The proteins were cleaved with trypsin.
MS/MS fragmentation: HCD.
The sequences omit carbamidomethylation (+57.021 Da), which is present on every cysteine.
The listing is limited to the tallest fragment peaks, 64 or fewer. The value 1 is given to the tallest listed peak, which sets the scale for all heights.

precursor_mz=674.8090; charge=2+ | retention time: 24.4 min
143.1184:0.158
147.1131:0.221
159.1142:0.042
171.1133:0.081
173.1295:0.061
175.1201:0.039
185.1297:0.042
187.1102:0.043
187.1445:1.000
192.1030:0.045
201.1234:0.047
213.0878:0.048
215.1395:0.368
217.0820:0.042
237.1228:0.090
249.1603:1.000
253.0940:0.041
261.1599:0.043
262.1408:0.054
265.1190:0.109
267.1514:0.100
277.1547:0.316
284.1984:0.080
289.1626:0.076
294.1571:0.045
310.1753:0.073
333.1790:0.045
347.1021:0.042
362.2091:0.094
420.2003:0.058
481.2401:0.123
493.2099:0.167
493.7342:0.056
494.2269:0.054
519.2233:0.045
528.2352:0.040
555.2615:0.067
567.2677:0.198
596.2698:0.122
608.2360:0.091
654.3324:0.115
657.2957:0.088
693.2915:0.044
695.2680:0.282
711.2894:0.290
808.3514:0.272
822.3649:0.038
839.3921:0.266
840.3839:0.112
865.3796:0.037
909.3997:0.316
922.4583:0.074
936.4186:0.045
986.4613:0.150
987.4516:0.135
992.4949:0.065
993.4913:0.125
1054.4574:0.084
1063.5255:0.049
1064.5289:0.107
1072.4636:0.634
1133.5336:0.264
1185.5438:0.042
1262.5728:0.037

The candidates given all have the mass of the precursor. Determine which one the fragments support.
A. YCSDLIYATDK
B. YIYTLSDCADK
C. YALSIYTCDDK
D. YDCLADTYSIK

B = YIYTLSDCADK. Series b and y, matched ions: 3 for A, 11 for B, 3 for C and 2 for D.

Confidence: 99%
Fragment matches:
a2+	249.1603
y9+	1072.4636
b2+	277.1547
y8+	909.3997
y6+	695.2680
y7+	808.3514
y1+	147.1131
y4+	493.2099
y5+	608.2360
y9-H2O+	1054.4574
y2+	262.1408
y3+	333.1790
y10+	1185.5438
int(DCA)	347.1021
Apparently also in the isolation window: TIFFKDDGNYK (2+, m/z 674.34): b2+ 215.1395, y2+ 310.1753, b3+ 362.2091, y4+ 481.2401, y5+ 596.2698, y7+ 839.3921, y8+ 986.4613, y9+ 1133.5336